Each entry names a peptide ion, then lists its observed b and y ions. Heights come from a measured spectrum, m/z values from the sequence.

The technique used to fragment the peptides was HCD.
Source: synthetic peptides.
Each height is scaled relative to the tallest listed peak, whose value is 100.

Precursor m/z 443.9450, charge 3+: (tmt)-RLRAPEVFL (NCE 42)
(132.102 17) y(1)
(193.639 2) b(1)++
(279.170 6) y(2)
(328.232 9) b(3)++
(363.750 4) b(4)++
(386.271 3) b(1)
(412.277 9) b(5)++
(476.798 100) b(6)++
(499.355 1) b(2)
(526.332 4) b(7)++
(952.589 2) b(6)

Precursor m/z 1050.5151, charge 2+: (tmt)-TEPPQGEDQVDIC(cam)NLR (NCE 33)
(175.119 14) y(1)
(331.218 26) b(1)
(402.246 2) y(3)
(460.260 100) b(2)
(557.313 13) b(3)
(562.277 3) y(4)
(675.361 64) y(5)
(772.362 10) y(13)++
(782.425 9) b(5)
(790.388 12) y(6)
(820.888 64) y(14)++
(889.456 7) y(7)
(968.489 3) b(7)
(1017.515 34) y(8)
(1083.516 13) b(8)
(1132.542 7) y(9)
(1261.584 3) y(10)
(1318.606 14) y(11)
(1425.670 17) b(11)
(1543.717 11) y(13)
(1640.770 41) y(14)

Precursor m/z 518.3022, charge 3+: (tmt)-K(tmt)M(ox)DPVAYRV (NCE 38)
(294.218 10) b(1)++
(425.249 86) b(3)++
(473.775 3) b(4)++
(508.288 7) y(4)
(523.309 10) b(5)++
(558.828 14) b(6)++
(607.356 3) y(5)
(704.409 100) y(6)

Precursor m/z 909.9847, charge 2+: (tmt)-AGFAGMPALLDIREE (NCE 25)
(301.207 5) b(1)
(433.204 3) y(3)
(505.297 6) b(3)
(546.288 100) y(4)
(576.334 7) b(4)
(633.356 4) b(5)
(661.315 4) y(5)
(764.396 20) b(6)
(771.937 11) b(13)++
(836.458 17) b(14)++
(932.486 3) b(8)
(1055.573 11) y(9)
(1158.654 4) b(10)
(1243.635 5) y(11)
(1273.681 45) b(11)
(1314.672 3) y(12)
(1518.762 4) y(14)